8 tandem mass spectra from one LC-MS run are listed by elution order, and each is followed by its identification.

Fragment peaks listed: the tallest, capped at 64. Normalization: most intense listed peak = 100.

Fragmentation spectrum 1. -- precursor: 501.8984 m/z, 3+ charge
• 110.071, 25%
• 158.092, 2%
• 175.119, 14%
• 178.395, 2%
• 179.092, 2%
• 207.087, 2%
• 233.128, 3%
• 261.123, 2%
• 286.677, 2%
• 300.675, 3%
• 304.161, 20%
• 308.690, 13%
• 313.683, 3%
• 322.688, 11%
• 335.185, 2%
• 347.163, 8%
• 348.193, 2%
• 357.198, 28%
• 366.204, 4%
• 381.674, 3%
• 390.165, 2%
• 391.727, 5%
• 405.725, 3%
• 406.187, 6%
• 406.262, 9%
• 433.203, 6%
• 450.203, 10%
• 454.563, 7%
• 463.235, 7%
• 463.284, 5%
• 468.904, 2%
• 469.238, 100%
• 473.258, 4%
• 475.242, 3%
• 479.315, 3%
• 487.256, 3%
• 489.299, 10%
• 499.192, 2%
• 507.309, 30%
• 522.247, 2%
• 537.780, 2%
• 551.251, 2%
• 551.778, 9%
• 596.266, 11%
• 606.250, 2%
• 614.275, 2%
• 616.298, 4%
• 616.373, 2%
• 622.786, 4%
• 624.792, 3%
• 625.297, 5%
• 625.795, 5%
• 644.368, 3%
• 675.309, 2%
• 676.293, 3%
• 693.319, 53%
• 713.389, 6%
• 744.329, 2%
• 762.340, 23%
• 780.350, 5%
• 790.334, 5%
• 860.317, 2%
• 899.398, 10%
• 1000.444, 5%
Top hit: [+304.2071]-TTHS[+79.9663]PYEER
Conf.: almost certain
Chemical formula: C55[13C]7H96N15[15N]2O24P
From protein: Putative RNA-binding protein 15B (RBM15B, Q8NDT2)
Peak labels: 469.24 (precursor-H3PO4^3) | 693.32 (y(5)) | 507.31 (b(2)) | 357.20 (b(4)-H3PO4^2) | 110.07 (imm(H)) | 762.34 (y(6)-H3PO4) | 304.16 (y(2)) | 175.12 (y(1)) | 596.27 (y(4)) | 322.69 (b(3)^2) | 450.20 (y(7)-H3PO4^2) | 489.30 (b(2)-H2O) | 899.40 (y(7)-H3PO4) | 551.78 (b(7)-H3PO4^2) | 406.26 (b(1)) | 347.16 (y(5)^2) | 406.19 (b(4)^2) | 433.20 (y(3)) | 713.39 (b(4)-H3PO4) | 1000.44 (y(8)-H3PO4) | 616.30 (b(8)-H3PO4^2) | 313.68 (b(3)-H2O^2) | 405.73 (b(5)-H3PO4^2) | 676.29 (y(5)-NH3) | 487.26 (b(6)-H3PO4^2) | 479.32 (a(2)) | 233.13 (int. PY-CO) | 644.37 (b(3)) | 381.67 (y(6)-H3PO4^2) | 158.09 (y(1)-NH3) | 390.17 (int. PYE) | 499.19 (y(7)^2) | 675.31 (y(5)-H2O) | 616.37 (a(3)) | 261.12 (int. PY) | 860.32 (y(6))

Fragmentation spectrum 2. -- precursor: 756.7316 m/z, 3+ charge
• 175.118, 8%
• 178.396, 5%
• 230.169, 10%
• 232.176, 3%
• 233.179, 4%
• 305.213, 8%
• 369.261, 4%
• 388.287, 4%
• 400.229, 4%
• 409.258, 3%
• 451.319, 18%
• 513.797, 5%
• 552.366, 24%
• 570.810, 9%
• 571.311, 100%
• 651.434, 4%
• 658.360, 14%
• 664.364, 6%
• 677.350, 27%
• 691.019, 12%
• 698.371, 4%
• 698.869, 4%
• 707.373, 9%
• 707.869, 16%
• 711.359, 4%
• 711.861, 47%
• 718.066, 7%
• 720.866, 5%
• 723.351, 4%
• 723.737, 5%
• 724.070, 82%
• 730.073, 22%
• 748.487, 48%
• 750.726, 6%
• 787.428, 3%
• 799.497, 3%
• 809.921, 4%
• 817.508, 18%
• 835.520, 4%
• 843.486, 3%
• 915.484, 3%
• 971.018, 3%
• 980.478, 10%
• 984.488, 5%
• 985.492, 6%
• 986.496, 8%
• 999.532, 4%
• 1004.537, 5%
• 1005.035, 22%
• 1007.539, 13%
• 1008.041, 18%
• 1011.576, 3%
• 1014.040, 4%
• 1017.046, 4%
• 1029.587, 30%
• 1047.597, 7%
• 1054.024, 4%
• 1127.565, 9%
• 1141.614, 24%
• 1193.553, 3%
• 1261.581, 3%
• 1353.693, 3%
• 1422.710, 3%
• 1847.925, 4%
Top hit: [+304.2071]-K[+304.2071]C[+57.0215]EDPDS[+79.9663]PVTK[+304.2071]
Conf.: almost certain
Chemical formula: C76[13C]21H162N17[15N]6O33PS
From protein: tRNA-specific adenosine deaminase 1 (ADAT1, Q9BUB4)
Peak labels: 571.31 (b(4)^2) | 724.07 (precursor-H3PO4^3) | 748.49 (y(4)) | 711.86 (b(7)-H3PO4^2) | 1029.59 (y(7)-H3PO4) | 677.35 (b(6)^2) | 552.37 (y(2)) | 1141.61 (b(4)) | 451.32 (y(1)) | 817.51 (y(5)-H3PO4) | 1127.57 (y(7)) | 305.21 (cleaved tag) | 750.73 (precursor-H2O^3) | 513.80 (b(3)^2) | 651.43 (y(3)) | 369.26 (b(1)^2) | 809.92 (b(9)-H3PO4^2) | 1422.71 (b(7)-H3PO4) | 915.48 (y(5)) | 409.26 (y(5)-H3PO4^2) | 1353.69 (b(6))

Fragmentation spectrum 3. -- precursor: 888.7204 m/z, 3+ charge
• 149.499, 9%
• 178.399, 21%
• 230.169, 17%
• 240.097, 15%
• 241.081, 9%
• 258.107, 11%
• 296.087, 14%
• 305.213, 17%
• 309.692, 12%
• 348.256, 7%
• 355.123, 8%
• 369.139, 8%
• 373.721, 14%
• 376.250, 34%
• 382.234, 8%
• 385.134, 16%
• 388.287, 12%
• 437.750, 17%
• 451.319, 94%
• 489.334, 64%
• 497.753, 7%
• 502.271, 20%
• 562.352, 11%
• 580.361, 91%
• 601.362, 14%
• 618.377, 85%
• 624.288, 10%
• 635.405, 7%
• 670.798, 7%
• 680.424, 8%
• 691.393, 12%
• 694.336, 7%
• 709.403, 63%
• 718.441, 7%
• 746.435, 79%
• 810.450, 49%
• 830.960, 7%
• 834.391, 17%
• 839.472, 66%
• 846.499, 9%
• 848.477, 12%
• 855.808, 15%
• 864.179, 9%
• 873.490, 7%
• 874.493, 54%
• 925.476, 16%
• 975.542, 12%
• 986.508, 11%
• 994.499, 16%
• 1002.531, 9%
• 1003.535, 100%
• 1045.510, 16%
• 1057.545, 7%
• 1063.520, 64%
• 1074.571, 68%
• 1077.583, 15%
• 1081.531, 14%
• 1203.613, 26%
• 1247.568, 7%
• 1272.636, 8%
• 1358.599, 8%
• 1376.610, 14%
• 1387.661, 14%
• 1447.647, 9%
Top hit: [+304.2071]-ALEQQEAES[+79.9663]DSS[+79.9663]DTEEK[+304.2071]
Conf.: highly likely
Chemical formula: C90[13C]14H170N22[15N]4O50P2
From protein: Protein MAK16 homolog (MAK16, Q9BXY0)
Peak labels: 1003.54 (b(6)) | 451.32 (y(1)) | 580.36 (y(2)) | 618.38 (b(3)) | 746.44 (b(4)) | 1074.57 (b(7)) | 489.33 (b(2)) | 709.40 (y(3)) | 874.49 (b(5)) | 810.45 (y(4)) | 376.25 (b(1)) | 1203.61 (b(8)) | 305.21 (cleaved tag) | 994.50 (y(6)-H3PO4) | 925.48 (y(5)) | 240.10 (int. EQ-H2O) | 1081.53 (y(7)-H3PO4) | 1387.66 (b(10)-H3PO4) | 691.39 (y(3)-H2O) | 975.54 (a(6)) | 986.51 (b(6)-NH3) | 562.35 (y(2)-H2O) | 258.11 (int. EQ) | 846.50 (a(5)) | 1272.64 (b(9)-H3PO4) | 497.75 (y(6)-H3PO4^2) | 718.44 (a(4)) | 1057.55 (b(7)-NH3) | 348.26 (a(1))

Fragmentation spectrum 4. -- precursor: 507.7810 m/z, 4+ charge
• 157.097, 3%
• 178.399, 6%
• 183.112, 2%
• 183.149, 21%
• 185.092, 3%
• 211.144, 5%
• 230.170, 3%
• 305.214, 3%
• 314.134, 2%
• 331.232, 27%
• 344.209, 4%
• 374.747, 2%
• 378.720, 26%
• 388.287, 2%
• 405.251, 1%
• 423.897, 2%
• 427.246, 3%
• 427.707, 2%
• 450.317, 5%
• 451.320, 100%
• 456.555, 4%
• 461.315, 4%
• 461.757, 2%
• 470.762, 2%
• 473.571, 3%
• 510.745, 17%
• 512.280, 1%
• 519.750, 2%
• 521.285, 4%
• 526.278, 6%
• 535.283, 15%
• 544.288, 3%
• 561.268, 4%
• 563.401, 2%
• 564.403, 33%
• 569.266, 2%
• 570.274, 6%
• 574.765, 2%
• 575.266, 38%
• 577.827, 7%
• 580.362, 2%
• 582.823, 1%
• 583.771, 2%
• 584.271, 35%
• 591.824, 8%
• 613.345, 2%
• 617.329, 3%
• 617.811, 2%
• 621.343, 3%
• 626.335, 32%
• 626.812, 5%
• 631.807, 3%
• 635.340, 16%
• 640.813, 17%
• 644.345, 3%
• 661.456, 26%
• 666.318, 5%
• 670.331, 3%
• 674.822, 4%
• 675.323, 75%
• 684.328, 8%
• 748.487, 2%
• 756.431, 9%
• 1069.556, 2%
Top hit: [+304.2071]-RPES[+79.9663]PSEISPIK[+304.2071]
Conf.: almost certain
Chemical formula: C74[13C]14H149N18[15N]4O29P
From protein: Wings apart-like protein homolog (WAPL, Q7Z5K2)
Peak labels: 451.32 (y(1)) | 675.32 (b(9)-H2O^2) | 575.27 (b(7)-H2O^2) | 584.27 (b(7)^2) | 564.40 (y(2)) | 331.23 (y(3)^2) | 378.72 (b(4)-H3PO4^2) | 661.46 (y(3)) | 183.15 (int. PI-CO) | 510.75 (b(6)-H2O^2) | 640.81 (b(8)^2) | 635.34 (b(9)-H3PO4^2) | 535.28 (b(7)-H3PO4^2) | 756.43 (b(4)-H3PO4) | 591.82 (b(8)-H3PO4^2) | 684.33 (b(9)^2) | 211.14 (int. PI) | 461.32 (b(1)) | 344.21 (b(3)^2) | 305.21 (cleaved tag) | 427.25 (b(5)-H3PO4^2) | 157.10 (int. PS-CO) | 185.09 (int. PS) | 631.81 (b(8)-H2O^2) | 470.76 (b(6)-H3PO4^2) | 748.49 (y(4)) | 374.75 (y(4)^2) | 519.75 (b(6)^2) | 1069.56 (b(7)-H3PO4) | 314.13 (int. PSE) | 427.71 (b(4)^2)

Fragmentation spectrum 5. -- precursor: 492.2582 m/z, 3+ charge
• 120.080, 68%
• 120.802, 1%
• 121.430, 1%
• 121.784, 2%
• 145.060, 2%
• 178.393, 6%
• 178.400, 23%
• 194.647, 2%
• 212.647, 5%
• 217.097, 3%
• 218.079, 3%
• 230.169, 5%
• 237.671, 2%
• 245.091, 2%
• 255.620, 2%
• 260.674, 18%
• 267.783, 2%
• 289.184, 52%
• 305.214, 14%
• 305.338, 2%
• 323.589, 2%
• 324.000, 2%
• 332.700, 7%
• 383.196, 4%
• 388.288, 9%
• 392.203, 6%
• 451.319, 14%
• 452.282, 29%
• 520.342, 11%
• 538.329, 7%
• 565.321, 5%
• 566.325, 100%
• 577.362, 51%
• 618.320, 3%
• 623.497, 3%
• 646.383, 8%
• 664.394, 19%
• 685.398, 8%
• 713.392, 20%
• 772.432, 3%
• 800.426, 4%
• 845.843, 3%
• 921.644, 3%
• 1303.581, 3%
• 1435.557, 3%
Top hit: [+304.2071]-FNFSGS[+79.9663]K[+304.2071]
Conf.: almost certain
Chemical formula: C52[13C]14H102N11[15N]4O20P
From protein: Neuroblast differentiation-associated protein AHNAK (AHNAK, Q09666)
Peak labels: 566.33 (b(2)) | 120.08 (imm(F)) | 289.18 (y(3)-H3PO4^2) | 577.36 (y(3)-H3PO4) | 452.28 (b(1)) | 713.39 (b(3)) | 664.39 (y(4)-H3PO4) | 260.67 (y(2)-H3PO4^2) | 305.21 (cleaved tag) | 451.32 (y(1)) | 520.34 (y(2)-H3PO4) | 685.40 (a(3)) | 332.70 (y(4)-H3PO4^2) | 538.33 (a(2)) | 800.43 (b(4)) | 772.43 (a(4)) | 618.32 (y(2)) | 145.06 (int. SG)

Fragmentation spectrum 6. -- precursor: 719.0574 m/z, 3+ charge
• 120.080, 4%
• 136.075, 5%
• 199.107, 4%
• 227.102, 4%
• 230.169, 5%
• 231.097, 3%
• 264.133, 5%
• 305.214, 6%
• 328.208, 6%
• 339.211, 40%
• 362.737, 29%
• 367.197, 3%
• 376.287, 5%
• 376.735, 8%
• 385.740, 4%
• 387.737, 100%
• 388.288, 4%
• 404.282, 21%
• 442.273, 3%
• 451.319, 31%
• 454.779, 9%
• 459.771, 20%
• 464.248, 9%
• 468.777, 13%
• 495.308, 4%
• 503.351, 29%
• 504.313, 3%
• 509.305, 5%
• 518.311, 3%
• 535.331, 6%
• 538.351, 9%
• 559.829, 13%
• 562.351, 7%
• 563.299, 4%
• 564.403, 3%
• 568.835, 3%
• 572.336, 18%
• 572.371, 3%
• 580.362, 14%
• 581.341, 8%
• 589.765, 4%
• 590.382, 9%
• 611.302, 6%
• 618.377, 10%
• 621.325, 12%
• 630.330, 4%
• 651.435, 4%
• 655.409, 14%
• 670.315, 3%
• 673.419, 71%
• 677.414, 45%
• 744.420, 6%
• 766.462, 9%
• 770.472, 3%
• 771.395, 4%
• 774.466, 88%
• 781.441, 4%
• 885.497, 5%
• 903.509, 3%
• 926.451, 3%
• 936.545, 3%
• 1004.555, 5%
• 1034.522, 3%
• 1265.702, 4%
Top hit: [+304.2071]-VVST[+79.9663]PPSVTEPPEK[+304.2071]
Conf.: almost certain
Chemical formula: C81[13C]14H158N17[15N]4O32P
From protein: A-kinase anchor protein 1, mitochondrial (AKAP1, Q92667)
Peak labels: 387.74 (y(4)^2) | 774.47 (y(4)) | 673.42 (b(4)-H3PO4) | 677.41 (y(3)) | 339.21 (y(3)^2) | 451.32 (y(1)) | 503.35 (b(2)) | 404.28 (b(1)) | 580.36 (y(2)) | 590.38 (b(3)) | 562.35 (y(2)-H2O) | 305.21 (cleaved tag) | 611.30 (int. PPSVTE) | 1004.56 (y(6)) | 885.50 (y(5)-H2O) | 376.29 (a(1)) | 771.40 (b(4)) | 227.10 (int. EP) | 199.11 (int. EP-CO) | 572.37 (b(3)-H2O) | 1034.52 (b(7)-H2O) | 231.10 (int. TE) | 770.47 (b(5)-H3PO4) | 903.51 (y(5))

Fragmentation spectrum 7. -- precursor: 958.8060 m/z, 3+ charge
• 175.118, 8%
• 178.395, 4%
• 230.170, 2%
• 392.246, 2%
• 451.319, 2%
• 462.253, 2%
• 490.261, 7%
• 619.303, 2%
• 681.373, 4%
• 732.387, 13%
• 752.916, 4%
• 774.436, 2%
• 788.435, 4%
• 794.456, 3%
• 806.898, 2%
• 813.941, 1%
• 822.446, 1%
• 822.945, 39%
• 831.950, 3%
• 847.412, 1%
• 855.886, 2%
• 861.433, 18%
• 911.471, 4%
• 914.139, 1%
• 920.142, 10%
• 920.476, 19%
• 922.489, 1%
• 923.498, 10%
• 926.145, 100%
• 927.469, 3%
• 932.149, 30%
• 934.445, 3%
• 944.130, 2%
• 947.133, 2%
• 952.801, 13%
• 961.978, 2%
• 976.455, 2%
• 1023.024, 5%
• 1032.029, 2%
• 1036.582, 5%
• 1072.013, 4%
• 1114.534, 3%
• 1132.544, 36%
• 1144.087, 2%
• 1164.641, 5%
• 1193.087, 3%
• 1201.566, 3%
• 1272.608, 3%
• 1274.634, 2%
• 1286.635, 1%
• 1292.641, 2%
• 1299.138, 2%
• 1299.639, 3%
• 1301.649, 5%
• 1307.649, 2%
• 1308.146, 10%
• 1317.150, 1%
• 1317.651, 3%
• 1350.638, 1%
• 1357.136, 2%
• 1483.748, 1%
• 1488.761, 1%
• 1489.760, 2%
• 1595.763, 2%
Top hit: [+304.2071]-STSTLEIQPSRAS[+79.9663]PTSDIESVER
Conf.: almost certain
Chemical formula: C110[13C]7H198N31[15N]2O48P
From protein: DDB1- and CUL4-associated factor 5 (DCAF5, Q96JK2)
Peak labels: 926.15 (precursor-H3PO4^3) | 822.95 (b(13)-H3PO4^2) | 1132.54 (y(10)) | 732.39 (y(6)) | 952.80 (precursor-H2O^3) | 923.50 (b(6)) | 175.12 (y(1)) | 490.26 (y(4)) | 1023.02 (b(17)-H3PO4^2) | 1036.58 (b(7)) | 1164.64 (b(8)) | 1301.65 (b(22)-H3PO4^2) | 752.92 (b(11)^2) | 681.37 (b(4)) | 788.44 (b(12)^2) | 1072.01 (b(17)^2) | 934.45 (y(8)) | 1272.61 (y(12)-H3PO4) | 1114.53 (y(10)-H2O) | 927.47 (y(17)-H3PO4^2) | 794.46 (b(5)) | 1201.57 (y(11)-H3PO4) | 392.25 (b(1)) | 806.90 (y(15)-H3PO4^2) | 1144.09 (b(19)-H3PO4^2) | 961.98 (b(15)-H2O^2) | 976.46 (y(17)^2) | 619.30 (y(5)) | 855.89 (y(15)^2) | 1350.64 (b(22)^2) | 847.41 (y(7))

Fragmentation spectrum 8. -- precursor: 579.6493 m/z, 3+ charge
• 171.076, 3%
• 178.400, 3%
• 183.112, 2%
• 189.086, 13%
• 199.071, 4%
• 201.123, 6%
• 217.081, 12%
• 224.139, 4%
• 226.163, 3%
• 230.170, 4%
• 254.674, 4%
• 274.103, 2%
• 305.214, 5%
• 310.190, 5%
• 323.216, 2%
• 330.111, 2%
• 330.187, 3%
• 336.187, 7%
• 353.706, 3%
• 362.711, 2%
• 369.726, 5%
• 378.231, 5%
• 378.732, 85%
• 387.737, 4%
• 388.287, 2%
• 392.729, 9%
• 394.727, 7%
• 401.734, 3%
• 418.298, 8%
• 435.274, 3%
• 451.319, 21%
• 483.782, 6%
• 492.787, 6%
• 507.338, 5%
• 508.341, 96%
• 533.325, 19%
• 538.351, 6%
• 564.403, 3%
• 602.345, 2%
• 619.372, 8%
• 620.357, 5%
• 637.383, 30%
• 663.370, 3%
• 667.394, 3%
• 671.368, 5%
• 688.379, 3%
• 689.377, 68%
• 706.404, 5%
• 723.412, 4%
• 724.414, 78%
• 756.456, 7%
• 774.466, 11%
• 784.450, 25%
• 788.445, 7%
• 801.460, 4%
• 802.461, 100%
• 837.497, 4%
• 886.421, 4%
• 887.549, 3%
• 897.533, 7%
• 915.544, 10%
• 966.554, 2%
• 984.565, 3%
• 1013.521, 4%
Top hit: [+304.2071]-LDSS[+79.9663]IISEGK[+304.2071]
Conf.: highly likely
Also possible: [+304.2071]-LDS[+79.9663]SIISEGK[+304.2071] (less likely)
Chemical formula: C60[13C]14H128N13[15N]4O27P
From protein: Cell division cycle protein 27 homolog (CDC27, P30260)
Peak labels for the first candidate: 802.46 (b(5)-H3PO4) | 508.34 (y(2)) | 724.41 (y(4)) | 689.38 (b(4)-H3PO4) | 637.38 (y(3)) | 451.32 (y(1)) | 533.33 (b(2)) | 189.09 (int. SE-CO) | 217.08 (int. SE) | 915.54 (b(6)-H3PO4) | 619.37 (y(3)-H2O) | 418.30 (b(1)) | 201.12 (int. IS) | 310.19 (y(3)-H2O^2) | 706.40 (y(4)-H2O) | 620.36 (b(3)) | 305.21 (cleaved tag) | 254.67 (y(2)^2) | 837.50 (y(5)) | 1013.52 (b(6)) | 199.07 (int. SE-H2O) | 353.71 (y(4)-H2O^2) | 226.16 (y(1)^2) | 183.11 (int. IS-H2O) | 602.35 (b(3)-H2O) | 274.10 (int. SEG) | 362.71 (y(4)^2)

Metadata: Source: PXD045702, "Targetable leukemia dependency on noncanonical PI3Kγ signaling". The sample under study is from Homo sapiens. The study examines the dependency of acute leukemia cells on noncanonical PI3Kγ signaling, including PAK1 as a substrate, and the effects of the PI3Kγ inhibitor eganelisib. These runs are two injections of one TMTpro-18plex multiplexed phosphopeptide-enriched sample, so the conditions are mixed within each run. Conditions of this sample: extract: phosphopeptide enrichment (Fe-NTA). Enzyme: trypsin. Spectra were acquired by HCD fragmentation; the instrument was Orbitrap Fusion Lumos.